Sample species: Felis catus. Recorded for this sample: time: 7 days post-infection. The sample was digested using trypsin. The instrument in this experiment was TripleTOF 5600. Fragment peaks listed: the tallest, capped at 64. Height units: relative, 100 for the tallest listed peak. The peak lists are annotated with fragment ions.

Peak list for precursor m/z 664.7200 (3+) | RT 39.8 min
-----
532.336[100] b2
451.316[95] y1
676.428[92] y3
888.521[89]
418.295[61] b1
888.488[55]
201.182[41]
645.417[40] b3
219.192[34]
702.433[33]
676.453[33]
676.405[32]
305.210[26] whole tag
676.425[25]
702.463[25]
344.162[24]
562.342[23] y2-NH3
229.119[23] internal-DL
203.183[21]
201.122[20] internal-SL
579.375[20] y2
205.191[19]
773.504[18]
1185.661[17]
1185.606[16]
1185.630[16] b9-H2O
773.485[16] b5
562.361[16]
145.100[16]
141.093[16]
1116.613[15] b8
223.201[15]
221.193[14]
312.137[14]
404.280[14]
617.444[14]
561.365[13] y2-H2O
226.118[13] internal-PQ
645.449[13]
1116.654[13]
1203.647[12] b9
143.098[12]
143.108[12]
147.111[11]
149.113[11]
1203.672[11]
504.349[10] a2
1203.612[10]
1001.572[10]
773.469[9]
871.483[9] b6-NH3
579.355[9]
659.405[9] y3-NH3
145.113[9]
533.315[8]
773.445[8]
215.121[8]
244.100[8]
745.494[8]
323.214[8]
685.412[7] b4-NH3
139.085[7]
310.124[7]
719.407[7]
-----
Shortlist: {"[iTRAQ8plex]-LNLGADLDSLPQK[iTRAQ8plex]": "99%"}
Modified residues: an iTRAQ 8-plex tag on the N-terminus and an iTRAQ 8-plex tag on K13; Molecular formula: C74[13C]14H150N22[15N]2O27; Theoretical neutral mass: 1991.1513 Da; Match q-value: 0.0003; Residues the ladder does not order: G4-A5, D6-D8